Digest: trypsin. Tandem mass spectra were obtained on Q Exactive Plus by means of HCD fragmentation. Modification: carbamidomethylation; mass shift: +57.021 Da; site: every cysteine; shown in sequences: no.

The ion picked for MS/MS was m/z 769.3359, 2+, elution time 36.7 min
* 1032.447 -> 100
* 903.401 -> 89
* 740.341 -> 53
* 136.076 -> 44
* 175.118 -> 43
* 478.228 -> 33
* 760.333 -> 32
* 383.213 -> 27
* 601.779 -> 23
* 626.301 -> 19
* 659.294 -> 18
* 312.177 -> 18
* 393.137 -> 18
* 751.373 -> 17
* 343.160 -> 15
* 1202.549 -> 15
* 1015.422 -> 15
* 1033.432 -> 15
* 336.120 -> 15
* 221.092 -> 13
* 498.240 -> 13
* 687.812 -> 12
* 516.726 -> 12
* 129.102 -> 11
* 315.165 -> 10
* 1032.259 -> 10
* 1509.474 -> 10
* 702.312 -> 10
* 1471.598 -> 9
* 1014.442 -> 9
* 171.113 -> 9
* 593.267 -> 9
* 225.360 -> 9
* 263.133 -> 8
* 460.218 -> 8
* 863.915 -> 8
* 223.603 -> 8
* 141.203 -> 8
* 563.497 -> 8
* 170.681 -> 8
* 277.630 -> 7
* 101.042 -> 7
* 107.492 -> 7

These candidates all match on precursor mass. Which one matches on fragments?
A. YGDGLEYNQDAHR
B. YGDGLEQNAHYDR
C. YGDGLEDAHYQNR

A, i.e. YGDGLEYNQDAHR.

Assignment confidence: firm, 99%
Marked peaks: 175.12 [y1] | 312.18 [y2] | 383.21 [y3] | 498.24 [y4] | 626.30 [y5] | 740.34 [y6] | 903.40 [y7] | 1032.45 [y8] | 516.73 [y8 2+] | 1202.55 [y10] | 601.78 [y10 2+] | 659.29 [y11 2+] | 221.09 [b2] | 336.12 [b3] | 393.14 [b4] | 1014.44 [y8-H2O] | 1015.42 [y8-NH3] | 593.27 [y10-NH3 2+] | 760.33 [p-H2O 2+] | 171.11 [internal-GL] | 343.16 [internal-GDGL] | 136.08 [imm. Y]